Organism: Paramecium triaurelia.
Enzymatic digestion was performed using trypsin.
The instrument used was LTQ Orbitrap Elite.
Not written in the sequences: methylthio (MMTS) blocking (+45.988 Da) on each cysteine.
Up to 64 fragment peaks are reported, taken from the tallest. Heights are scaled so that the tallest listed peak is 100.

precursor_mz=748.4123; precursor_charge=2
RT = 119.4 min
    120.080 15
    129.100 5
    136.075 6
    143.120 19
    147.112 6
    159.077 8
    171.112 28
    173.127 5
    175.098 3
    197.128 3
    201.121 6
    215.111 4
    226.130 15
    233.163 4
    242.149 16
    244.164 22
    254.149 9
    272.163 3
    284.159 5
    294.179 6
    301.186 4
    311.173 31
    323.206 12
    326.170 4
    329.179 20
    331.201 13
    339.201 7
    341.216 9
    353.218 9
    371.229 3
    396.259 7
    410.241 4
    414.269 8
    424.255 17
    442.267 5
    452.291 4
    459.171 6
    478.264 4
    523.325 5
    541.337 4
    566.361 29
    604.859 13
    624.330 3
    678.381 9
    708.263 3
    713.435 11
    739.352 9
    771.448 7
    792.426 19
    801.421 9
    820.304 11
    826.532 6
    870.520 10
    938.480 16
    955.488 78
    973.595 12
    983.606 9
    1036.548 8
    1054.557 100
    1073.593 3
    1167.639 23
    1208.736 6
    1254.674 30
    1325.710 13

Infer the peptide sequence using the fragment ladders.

From precursor m/z 748.4123 and charge 2+, the neutral mass comes to 1494.810 Da.

y ions, from the C-terminus, starting at water plus a proton (19.018):
y1 147.112: +128.094 = K
y2 244.164: +97.052 = P
y3 331.201: +87.037 = S
y4 478.264: +147.063 = F
y6 678.381: +200.117 = a gap that may be L/I + S, or T + V (this step gives no order)
y7 792.426: +114.045 = N
y8 955.488: +163.062 = Y
y9 1054.557: +99.069 = V
y10 1167.639: +113.082 = L/I
y11 1254.674: +87.035 = S
y12 1325.710: +71.036 = A
Taking the last y ion from MH+ leaves 170.11 = a gap that may be A + V, or G + L/I (this step gives no order)

b series, N-terminal residue first, counted from a proton (1.007):
b2 171.112: +170.105 = a gap that may be A + V, or G + L/I (this step gives no order)
b3 242.149: +71.037 = A
b4 329.179: +87.030 = S
b5 442.267: +113.088 = L/I
b6 541.337: +99.070 = V

Result: <gap 170.105>ASLVYN<gap 200.117>FSPK, incomplete where a mass is shown. Each L may be isoleucine.

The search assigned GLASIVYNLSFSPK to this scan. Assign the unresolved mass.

GL weighs 170.106, for the gap of 170.105.
LS weighs 200.116, for the gap of 200.117.
Calculated mass 1494.808 Da; observed 1494.810 Da.

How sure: 99%
Annotation: 120.080 [immonium F] | 136.075 [immonium Y] | 143.120 [a2] | 147.112 [y1] | 159.077 [int AS] | 171.112 [b2] | 173.127 [int SI-CO] | 201.121 [int SI] | 242.149 [b3] | 244.164 [y2] | 301.186 [a4] | 311.173 [b4-H2O] | 329.179 [b4] | 331.201 [y3] | 371.229 [int ASIV] | 414.269 [a5] | 424.255 [b5-H2O] | 442.267 [b5] | 478.264 [y4] | 523.325 [b6-H2O] | 541.337 [b6] | 678.381 [y6] | 792.426 [y7] | 801.421 [b8-NH3] | 955.488 [y8] | 1036.548 [y9-H2O] | 1054.557 [y9] | 1167.639 [y10] | 1254.674 [y11] | 1325.710 [y12]